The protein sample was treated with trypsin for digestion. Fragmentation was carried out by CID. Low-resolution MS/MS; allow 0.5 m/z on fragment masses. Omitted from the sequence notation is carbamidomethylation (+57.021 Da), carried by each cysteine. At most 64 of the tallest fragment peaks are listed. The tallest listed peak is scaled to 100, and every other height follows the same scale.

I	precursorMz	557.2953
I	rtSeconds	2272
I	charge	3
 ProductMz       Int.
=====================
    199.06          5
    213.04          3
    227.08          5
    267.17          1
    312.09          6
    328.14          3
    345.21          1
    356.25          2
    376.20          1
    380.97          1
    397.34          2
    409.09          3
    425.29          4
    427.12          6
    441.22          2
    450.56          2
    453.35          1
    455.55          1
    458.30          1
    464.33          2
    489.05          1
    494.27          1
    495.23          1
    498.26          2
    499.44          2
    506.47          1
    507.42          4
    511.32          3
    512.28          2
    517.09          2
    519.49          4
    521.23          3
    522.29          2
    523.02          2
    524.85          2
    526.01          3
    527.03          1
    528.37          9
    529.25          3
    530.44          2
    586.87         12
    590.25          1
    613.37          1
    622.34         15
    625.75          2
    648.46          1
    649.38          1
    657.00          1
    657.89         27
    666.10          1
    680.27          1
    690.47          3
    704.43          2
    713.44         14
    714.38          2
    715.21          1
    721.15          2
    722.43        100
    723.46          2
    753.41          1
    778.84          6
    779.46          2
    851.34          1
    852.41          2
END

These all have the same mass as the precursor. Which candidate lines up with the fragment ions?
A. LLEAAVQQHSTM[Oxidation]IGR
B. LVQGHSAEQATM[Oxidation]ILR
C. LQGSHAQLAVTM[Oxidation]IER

Option A, LLEAAVQQHSTM[Oxidation]IGR.

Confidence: confident
Peak annotations: b2 227.08, b3 356.25, b5 498.26, y9-H2O 2+ 528.37, y10 2+ 586.87, y11 2+ 622.34, y12 2+ 657.89, y13-H2O 2+ 713.44, y13 2+ 722.43, y14 2+ 778.84